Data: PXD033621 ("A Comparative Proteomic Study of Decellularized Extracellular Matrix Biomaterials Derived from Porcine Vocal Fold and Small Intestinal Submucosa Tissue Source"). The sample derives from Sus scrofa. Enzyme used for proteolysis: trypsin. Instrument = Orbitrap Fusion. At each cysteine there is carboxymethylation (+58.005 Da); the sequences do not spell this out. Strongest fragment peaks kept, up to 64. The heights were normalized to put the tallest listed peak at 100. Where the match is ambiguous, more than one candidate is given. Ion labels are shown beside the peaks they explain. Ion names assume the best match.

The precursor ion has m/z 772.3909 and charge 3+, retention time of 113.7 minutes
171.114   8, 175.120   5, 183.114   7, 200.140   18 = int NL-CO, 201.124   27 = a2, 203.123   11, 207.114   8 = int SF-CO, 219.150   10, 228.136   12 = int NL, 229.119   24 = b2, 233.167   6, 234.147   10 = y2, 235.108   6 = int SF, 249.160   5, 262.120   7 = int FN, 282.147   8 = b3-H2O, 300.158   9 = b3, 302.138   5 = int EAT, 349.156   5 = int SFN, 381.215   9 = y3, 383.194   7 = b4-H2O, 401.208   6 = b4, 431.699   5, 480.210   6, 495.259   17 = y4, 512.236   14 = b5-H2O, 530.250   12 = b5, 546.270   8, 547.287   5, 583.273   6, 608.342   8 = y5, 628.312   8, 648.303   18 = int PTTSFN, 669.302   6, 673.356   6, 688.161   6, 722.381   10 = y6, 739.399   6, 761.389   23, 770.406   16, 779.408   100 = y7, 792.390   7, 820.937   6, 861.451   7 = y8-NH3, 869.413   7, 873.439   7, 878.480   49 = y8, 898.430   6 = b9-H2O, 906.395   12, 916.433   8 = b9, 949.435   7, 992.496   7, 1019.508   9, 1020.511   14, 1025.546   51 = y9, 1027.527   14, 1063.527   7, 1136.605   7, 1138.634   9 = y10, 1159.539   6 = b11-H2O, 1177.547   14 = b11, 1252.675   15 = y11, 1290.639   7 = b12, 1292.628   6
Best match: VEATEPTTSFNLFVGNLNFSK
Confidence: 99%
Mods: none
Calculated monoisotopic mass: 2314.1481 Da
Precursor mass error: +1.2 ppm
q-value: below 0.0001
Observed mass: 2314.151 Da